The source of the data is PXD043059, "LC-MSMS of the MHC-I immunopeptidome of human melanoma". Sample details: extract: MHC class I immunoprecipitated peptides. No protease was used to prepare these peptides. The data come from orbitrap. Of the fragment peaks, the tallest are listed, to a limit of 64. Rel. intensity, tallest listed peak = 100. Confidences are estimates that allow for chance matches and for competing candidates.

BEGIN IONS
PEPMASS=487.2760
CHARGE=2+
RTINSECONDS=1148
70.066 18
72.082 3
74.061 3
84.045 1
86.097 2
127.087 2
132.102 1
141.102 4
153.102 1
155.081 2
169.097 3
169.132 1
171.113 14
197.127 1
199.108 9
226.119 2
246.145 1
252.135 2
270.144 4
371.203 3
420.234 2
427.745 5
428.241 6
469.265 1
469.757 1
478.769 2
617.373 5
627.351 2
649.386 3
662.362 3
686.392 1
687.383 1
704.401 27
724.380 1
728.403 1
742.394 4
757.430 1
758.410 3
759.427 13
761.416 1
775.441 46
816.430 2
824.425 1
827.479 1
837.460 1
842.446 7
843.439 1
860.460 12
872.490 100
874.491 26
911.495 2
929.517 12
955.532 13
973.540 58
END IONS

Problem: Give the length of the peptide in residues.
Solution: 9 residues.

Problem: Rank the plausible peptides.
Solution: TPASSRKNL, probability 99%

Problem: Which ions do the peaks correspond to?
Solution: 70.066: imm P; 74.061: a1; 86.097: imm L/I; 132.102: y1; 141.102: internal PA-CO; 169.097: internal PA; 171.113: a2; 199.108: b2; 246.145: y2; 252.135: b3-H2O; 270.144: b3; 427.745: y8-H2O++; 428.241: y8-NH3++; 617.373: y5; 686.392: y6-H2O; 687.383: y6-NH3; 704.401: y6; 728.403: b7; 757.430: y7-H2O; 758.410: y7-NH3; 775.441: y7; 842.446: b8; 872.490: y8; 973.540: p

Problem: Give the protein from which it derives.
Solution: Neuron navigator 2 (NAV2, Q8IVL1), residues 981 to 989.

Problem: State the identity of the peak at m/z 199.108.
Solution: The signal at m/z 199.108 corresponds to b2, namely the first 2 residues (TP), charge 1+.